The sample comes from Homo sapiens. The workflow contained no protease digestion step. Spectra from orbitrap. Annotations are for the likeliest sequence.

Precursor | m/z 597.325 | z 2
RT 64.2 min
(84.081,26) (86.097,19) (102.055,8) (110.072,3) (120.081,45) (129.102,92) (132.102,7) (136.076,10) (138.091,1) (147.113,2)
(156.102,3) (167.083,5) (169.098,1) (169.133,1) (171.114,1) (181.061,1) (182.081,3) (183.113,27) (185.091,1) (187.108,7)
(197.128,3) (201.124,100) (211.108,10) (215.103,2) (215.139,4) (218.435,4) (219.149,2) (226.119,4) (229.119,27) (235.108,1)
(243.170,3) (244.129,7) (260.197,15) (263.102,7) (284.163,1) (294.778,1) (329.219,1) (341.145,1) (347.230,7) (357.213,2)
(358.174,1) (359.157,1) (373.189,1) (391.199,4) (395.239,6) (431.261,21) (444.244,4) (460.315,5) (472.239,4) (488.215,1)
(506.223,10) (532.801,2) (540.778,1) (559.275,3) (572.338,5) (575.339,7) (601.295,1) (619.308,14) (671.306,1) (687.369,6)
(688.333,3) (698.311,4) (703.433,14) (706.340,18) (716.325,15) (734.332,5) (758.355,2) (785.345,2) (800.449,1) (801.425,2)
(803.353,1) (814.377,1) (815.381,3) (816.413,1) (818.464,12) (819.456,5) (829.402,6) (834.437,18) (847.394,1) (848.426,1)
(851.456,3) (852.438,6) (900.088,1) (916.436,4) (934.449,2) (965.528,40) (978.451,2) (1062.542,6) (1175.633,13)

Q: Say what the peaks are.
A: a2 = 201.124, immonium F = 120.081, y8 = 965.528, b2 = 229.119, immonium K-NH3 = 84.081, immonium L/I = 86.097, a6 = 706.340, b6-H2O = 716.325, y2 = 260.197, b5 = 619.308, y6 = 703.433, y7 = 818.464, b2-H2O = 211.108, internal-FDKD = 506.223, a1 = 102.055, internal-FD = 263.102, y3 = 347.230, y1 = 132.102, y5 = 575.339, internal-DK = 244.129, b9 = 1062.542, b7-H2O = 829.402, b6 = 734.332, y4 = 460.315, b8-H2O = 916.436, internal-DKDL = 472.239, internal-KDLS = 444.244, internal-FDK = 391.199, y2-NH3 = 243.170, internal-KDL = 357.213, b8 = 934.449, y7-NH3 = 801.425, y9 2+ = 532.801, b3-H2O = 358.174, b6-NH3 2+ = 359.157, y3-H2O = 329.219, b5-H2O = 601.295, internal-FD-CO = 235.108, y7-H2O = 800.449

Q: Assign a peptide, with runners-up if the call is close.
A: EVFDKDLSKL
How sure: high

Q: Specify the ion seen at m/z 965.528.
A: The annotation at m/z 965.528 is y8, which stands for the last 8 residues (FDKDLSKL), charge 1+.

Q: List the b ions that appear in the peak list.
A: b2, b5, b6, b8 and b9.